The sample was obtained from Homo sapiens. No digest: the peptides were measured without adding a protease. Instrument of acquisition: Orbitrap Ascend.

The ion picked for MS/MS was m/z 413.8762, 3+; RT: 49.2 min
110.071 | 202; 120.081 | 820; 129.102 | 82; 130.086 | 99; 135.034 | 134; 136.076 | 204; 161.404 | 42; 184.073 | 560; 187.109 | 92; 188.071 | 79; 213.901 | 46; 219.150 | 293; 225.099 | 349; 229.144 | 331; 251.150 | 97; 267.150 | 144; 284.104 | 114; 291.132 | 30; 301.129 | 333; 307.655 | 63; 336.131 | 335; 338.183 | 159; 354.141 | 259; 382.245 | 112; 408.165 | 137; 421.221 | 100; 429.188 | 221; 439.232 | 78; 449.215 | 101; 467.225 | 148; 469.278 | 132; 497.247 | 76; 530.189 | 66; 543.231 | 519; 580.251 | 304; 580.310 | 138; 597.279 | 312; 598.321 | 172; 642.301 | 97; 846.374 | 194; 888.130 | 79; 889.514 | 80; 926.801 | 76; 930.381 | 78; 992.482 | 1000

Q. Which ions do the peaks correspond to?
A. y3 at 382.25, y4 at 469.28, y5 at 598.32, b2 at 301.13, b3 at 429.19, b4 at 543.23, b5 at 642.30, y5-H2O at 580.31, internal-ESH-H2O at 336.13, internal-SHL at 338.18, internal-ESH at 354.14, internal-ESHL at 467.23, H immonium at 110.07, Y immonium at 136.08

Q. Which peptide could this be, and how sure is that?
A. {"YHQNVESHLL": "99%"}

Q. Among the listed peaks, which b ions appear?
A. b2, b3, b4 and b5.

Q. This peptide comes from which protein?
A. Anaphase-promoting complex subunit 1 (ANAPC1, Q9H1A4), residues 715 to 724.